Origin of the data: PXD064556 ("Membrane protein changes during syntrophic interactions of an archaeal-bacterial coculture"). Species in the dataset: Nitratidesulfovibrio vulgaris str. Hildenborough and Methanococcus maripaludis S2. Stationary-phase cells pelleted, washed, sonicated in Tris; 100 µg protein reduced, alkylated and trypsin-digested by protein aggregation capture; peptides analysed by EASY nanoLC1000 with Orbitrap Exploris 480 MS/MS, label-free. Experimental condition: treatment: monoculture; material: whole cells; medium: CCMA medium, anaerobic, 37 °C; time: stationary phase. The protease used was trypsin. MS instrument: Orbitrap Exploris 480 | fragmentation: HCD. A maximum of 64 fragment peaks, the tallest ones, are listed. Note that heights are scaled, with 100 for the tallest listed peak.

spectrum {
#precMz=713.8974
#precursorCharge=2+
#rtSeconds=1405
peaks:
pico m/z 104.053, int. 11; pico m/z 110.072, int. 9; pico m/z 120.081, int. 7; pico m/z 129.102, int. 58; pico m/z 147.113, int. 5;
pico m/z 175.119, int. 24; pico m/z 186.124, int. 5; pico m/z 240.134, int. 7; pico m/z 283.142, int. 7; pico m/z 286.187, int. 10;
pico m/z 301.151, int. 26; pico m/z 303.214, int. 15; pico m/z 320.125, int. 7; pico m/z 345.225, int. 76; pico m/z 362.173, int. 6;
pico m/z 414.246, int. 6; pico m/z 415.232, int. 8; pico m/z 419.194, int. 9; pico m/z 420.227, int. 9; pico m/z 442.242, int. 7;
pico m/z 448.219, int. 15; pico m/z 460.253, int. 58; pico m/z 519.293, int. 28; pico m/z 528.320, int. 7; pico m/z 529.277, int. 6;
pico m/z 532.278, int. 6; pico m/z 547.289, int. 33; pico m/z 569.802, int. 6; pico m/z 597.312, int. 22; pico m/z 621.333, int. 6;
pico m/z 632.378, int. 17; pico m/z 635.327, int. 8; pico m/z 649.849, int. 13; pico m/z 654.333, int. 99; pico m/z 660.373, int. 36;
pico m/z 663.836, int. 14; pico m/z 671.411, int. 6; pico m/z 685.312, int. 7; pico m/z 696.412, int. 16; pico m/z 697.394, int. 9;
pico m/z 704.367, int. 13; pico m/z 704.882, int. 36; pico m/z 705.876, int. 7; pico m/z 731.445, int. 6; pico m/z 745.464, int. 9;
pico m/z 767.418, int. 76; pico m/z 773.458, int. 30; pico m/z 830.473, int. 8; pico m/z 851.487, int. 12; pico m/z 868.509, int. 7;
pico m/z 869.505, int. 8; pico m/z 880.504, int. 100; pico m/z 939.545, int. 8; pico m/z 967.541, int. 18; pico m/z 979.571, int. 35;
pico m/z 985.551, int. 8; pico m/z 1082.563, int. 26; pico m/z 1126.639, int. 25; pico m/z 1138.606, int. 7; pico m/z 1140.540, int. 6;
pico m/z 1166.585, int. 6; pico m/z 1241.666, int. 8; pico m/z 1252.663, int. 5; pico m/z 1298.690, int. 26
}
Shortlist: {"KGDFVLIGHN[Deamidated]GIR": "99%"}
PTMs: deamidation on N10
Elemental formula: C64H103N19O18
Bond coverage: 11 of 12
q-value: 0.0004
Neutral mass: 1425.780 Da
Order not fixed by the main ion series: G11-I12
Peak assignments: [(880.504, "y_8"), (654.333, "y_6"), (345.225, "y_3"), (767.418, "y_7"), (460.253, "y_4"), (660.373, "b_6"), (979.571, "y_9"), (547.289, "b_5"), (773.458, "b_7"), (519.293, "a_5"), (1082.563, "b_10"), (1298.690, "y_12"), (301.151, "b_3"), (1126.639, "y_10"), (175.119, "y_1"), (597.312, "y_5"), (967.541, "b_9"), (632.378, "a_6"), (448.219, "b_4"), (649.849, "y_12 2+"), (110.072, "imm H"), (419.194, "int(GDFV)"), (420.227, "a_4"), (745.464, "a_7"), (939.545, "a_9"), (830.473, "b_8"), (1241.666, "y_11"), (320.125, "int(GDF)"), (442.242, "y_4-H2O"), (283.142, "b_3-H2O"), (120.081, "imm F"), (621.333, "y_11 2+"), (362.173, "int(DFV)"), (529.277, "b_5-H2O"), (1252.663, "b_12"), (186.124, "b_2")]